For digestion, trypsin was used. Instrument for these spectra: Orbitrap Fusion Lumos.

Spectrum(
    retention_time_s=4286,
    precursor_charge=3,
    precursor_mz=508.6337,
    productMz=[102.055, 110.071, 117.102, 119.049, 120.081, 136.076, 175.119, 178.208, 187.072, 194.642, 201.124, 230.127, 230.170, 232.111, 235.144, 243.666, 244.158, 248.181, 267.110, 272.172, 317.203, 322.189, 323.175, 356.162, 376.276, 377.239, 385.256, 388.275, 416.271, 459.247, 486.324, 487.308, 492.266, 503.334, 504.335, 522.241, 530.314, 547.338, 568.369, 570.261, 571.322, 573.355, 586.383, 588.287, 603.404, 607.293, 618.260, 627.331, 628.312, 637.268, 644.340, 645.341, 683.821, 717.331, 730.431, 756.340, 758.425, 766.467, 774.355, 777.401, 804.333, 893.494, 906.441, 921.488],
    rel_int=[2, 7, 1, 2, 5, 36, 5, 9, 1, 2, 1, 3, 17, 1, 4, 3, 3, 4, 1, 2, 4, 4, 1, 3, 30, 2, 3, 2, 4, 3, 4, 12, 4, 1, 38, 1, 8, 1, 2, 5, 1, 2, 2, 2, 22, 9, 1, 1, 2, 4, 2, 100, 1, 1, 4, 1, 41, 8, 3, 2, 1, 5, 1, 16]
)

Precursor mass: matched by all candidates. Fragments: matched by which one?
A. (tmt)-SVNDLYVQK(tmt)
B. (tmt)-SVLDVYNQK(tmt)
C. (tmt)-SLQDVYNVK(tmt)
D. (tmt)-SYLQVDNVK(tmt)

Choice A, (tmt)-SVNDLYVQK(tmt). b and y ions matched to peaks: 10 for A, 4 for B, 2 for C and 2 for D.

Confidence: 0.99
Labelled peaks:
b(4) 645.341
b(5) 758.425
y(2) 504.335
Imm-Y 136.076
y(1) 376.276
y(3) 603.404
tag ion 230.170
b(6) 921.488
y(2)-17 487.308
y(4) 766.467
b(3) 530.314
a(6) 893.494
b(1) 317.203
b(2) 416.271
y(2)-18 486.324
a(5) 730.431
y(2)-17^2 244.158
a(2) 388.275
b(4)-17 628.312
b(4)-18 627.331